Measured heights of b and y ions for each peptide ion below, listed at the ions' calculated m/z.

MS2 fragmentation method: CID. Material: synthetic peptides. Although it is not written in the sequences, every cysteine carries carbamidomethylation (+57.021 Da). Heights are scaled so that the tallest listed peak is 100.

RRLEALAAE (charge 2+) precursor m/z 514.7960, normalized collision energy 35
-----
148.060[5] y1
219.098[17] y2
278.172[22] b4²⁺
290.135[4] y3
313.210[18] b2
370.232[36] b6²⁺
403.219[2] y4
405.751[95] b7²⁺
426.294[7] b3
441.269[100] b8²⁺
474.256[4] y5
555.336[8] b4
626.373[3] b5
739.457[4] b6
810.494[5] b7
872.484[2] y8
881.532[2] b8
-----

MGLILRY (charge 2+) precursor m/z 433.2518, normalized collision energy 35
-----
182.081[17] y1
189.069[17] b2
302.153[49] b3
338.182[21] y2
339.221[9] y5²⁺
342.715[15] b6²⁺
415.237[55] b4
451.266[100] y3
528.321[9] b5
564.350[60] y4
677.434[21] y5
684.423[26] b6
734.456[34] y6
-----

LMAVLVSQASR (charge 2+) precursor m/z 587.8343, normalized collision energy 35
-----
175.119[10] y1
245.132[18] b2
262.151[26] y2
274.643[1] y5²⁺
316.169[22] b3
333.188[21] y3
380.719[2] y7²⁺
415.237[35] b4
430.253[4] y8²⁺
461.247[32] y4
465.772[5] y9²⁺
528.321[52] b5
531.292[9] y10²⁺
548.279[100] y5
627.390[72] b6
647.347[91] y6
714.422[17] b7
760.431[91] y7
842.480[18] b8
859.500[27] y8
913.518[36] b9
930.537[43] y9
1000.550[21] b10
1061.577[2] y10
-----

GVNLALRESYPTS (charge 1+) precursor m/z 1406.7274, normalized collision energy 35
-----
455.261[6] b5
568.345[16] b6
683.288[1] y6
724.446[47] b7
839.389[20] y7
853.489[54] b8
940.521[49] b9
952.473[23] y8
1023.511[29] y9
1103.584[97] b10
1136.595[40] y10
1200.637[9] b11
1250.638[20] y11
1301.685[100] b12
1349.706[13] y12
-----

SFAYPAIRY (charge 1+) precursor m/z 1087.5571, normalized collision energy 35
-----
306.145[3] b3
338.182[3] y2
451.266[11] y3
469.208[7] b4
522.303[3] y4
566.261[4] b5
619.356[69] y5
637.298[14] b6
750.382[13] b7
782.420[23] y6
853.457[17] y7
906.483[100] b8
1000.525[6] y8
-----

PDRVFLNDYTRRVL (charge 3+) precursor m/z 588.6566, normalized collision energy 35
-----
364.708[2] b6²⁺
369.188[3] b3
387.271[5] y3
404.245[100] y6²⁺
461.759[3] y7²⁺
468.257[2] b4
479.243[5] b8²⁺
560.775[6] b9²⁺
575.322[5] y9²⁺
615.325[3] b5
648.857[6] y10²⁺
689.349[5] b11²⁺
698.391[20] y11²⁺
728.409[5] b6
816.934[5] b13²⁺
842.452[2] b7
957.479[36] b8
-----

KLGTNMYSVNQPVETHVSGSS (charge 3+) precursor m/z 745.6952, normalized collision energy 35
-----
242.186[1] b2
250.103[1] y3
257.653[1] b5²⁺
299.208[1] b3
337.135[3] y4
400.255[2] b4
404.705[2] b7²⁺
436.204[3] y5
451.714[1] y9²⁺
497.755[4] b9²⁺
500.241[33] y10²⁺
514.298[3] b5
554.776[9] b10²⁺
564.270[9] y11²⁺
573.263[8] y6
618.806[47] b11²⁺
621.291[18] y12²⁺
645.339[11] b6
667.332[10] b12²⁺
670.826[7] y13²⁺
674.310[17] y7
714.342[19] y14²⁺
716.866[39] b13²⁺
781.388[8] b14²⁺
795.873[4] y15²⁺
803.353[18] y8
808.402[9] b7
831.911[4] b15²⁺
861.394[3] y16²⁺
895.434[10] b8
900.441[5] b16²⁺
902.421[12] y9
918.415[4] y17²⁺
949.975[32] b17²⁺
968.939[2] y18²⁺
993.491[38] b18²⁺
994.503[39] b9
997.450[5] y19²⁺
999.474[100] y10
1022.002[17] b19²⁺
1053.992[5] y20²⁺
1065.518[23] b20²⁺
1108.546[12] b10
1127.533[3] y11
1236.604[21] b11
1241.576[3] y12
-----